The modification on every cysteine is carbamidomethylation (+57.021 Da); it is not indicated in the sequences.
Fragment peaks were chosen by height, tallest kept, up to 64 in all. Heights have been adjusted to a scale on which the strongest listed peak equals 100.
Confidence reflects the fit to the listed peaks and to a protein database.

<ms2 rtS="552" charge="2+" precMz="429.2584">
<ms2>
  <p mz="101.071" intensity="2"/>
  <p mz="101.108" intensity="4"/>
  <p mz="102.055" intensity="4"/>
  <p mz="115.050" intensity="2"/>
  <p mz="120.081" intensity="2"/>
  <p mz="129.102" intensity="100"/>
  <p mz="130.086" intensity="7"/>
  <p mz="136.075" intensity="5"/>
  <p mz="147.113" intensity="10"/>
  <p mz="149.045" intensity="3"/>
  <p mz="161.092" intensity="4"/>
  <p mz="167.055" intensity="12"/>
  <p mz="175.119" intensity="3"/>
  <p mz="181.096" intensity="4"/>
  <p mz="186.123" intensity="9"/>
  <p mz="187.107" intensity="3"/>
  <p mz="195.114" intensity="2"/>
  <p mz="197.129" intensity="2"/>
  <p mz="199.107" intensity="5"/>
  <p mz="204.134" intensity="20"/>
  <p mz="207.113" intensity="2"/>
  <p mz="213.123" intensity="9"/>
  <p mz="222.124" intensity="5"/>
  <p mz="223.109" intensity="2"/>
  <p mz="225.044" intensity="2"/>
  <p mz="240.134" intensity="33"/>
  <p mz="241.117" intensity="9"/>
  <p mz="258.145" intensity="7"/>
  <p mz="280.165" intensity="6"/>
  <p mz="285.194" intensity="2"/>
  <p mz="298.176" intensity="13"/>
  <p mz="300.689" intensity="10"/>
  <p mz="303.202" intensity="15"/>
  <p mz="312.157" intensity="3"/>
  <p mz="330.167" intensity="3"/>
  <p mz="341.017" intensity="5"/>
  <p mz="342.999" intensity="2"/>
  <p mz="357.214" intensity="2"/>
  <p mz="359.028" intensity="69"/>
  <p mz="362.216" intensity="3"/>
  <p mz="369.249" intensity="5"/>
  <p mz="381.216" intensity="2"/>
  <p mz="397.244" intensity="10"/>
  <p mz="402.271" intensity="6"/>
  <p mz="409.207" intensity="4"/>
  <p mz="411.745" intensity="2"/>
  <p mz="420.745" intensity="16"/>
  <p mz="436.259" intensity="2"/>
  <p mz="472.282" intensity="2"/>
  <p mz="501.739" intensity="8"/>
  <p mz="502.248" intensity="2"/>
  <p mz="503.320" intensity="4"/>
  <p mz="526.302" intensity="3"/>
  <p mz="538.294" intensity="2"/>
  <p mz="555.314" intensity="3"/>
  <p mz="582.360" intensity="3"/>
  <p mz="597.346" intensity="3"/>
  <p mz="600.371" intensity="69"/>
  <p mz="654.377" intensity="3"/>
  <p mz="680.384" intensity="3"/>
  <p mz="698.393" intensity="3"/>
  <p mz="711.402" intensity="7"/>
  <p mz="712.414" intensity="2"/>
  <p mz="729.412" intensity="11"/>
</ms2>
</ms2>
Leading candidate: KEPTVVGK (prob. 0.99)
Mods: none
Monoisotopic mass: 856.5018 Da
Share of listed intensity explained: 68%
Bond coverage: 7 of 7
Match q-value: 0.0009
Observed mass: 856.502 Da
Residues whose order the peaks leave open: none
Fragment annotation: y(1) +K (147.113), y(2) +G (204.134), y(3) +V (303.202), y(4) +V (402.271), y(5) +T (503.320), y(6) +P (600.371), y(6)²⁺ (300.689), y(7) +E (729.412), b(2) +KE (258.145), b(5) +PTV (555.314), b(6) +V (654.377), b(7) +G (711.402), y(1)-H2O (129.102), y(1)-NH3 (130.086), y(2)-H2O (186.123), y(2)-NH3 (187.107), y(3)-H2O (285.194), y(6)-H2O (582.360), b(2)-H2O (240.134), b(2)-NH3 (241.117), a(1) (101.108), parent-NH3²⁺ (420.745), internal PT-H2O (181.096), internal PT (199.107), internal PTV-H2O (280.165), internal PTV (298.176), internal TVVG (357.214), internal PTVV (397.244), immonium E (102.055)

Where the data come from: Species of origin: Marchantia polymorpha. The digestion used trypsin. Instrument: Q Exactive Plus; fragmentation: HCD.